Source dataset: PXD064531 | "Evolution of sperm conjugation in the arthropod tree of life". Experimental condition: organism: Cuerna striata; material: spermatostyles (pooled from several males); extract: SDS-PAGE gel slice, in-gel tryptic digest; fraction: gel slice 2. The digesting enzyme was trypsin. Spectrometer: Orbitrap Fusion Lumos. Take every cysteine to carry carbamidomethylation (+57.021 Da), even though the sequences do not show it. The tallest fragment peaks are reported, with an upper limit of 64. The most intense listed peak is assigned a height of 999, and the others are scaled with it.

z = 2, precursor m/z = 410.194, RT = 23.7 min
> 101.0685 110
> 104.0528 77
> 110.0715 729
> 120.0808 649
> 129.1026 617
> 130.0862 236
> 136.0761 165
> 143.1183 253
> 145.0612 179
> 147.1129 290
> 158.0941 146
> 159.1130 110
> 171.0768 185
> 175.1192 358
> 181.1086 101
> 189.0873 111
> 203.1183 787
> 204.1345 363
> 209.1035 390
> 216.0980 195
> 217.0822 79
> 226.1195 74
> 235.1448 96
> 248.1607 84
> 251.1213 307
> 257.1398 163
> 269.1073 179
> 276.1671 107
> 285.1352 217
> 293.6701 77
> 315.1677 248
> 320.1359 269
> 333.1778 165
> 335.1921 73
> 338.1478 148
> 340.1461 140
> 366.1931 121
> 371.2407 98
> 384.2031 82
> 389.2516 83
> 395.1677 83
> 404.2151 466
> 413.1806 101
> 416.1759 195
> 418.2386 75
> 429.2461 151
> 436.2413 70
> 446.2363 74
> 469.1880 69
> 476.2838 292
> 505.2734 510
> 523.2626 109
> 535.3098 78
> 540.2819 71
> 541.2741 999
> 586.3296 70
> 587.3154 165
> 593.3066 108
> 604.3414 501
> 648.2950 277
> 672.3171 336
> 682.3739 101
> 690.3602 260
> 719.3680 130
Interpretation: FMHAEGK
How sure: 99%
Alternative assignments: n/a
PTMs: none
Intensity explained: 46%
Order taken from the database: none
Fragment annotation: [(147.1129, "y1"), (204.1345, "y2"), (333.1778, "y3"), (404.2151, "y4"), (541.2741, "y5"), (672.3171, "y6"), (416.1759, "b3"), (129.1026, "y1-H2O"), (130.0862, "y1-NH3"), (315.1677, "y3-H2O"), (523.2626, "y5-H2O"), (251.1213, "a2"), (320.1359, "HAE-H2O internal"), (338.1478, "HAE internal"), (340.1461, "MHA internal"), (395.1677, "HAEG internal"), (469.1880, "MHAE internal"), (104.0528, "Imm-M"), (110.0715, "Imm-H"), (120.0808, "Imm-F")]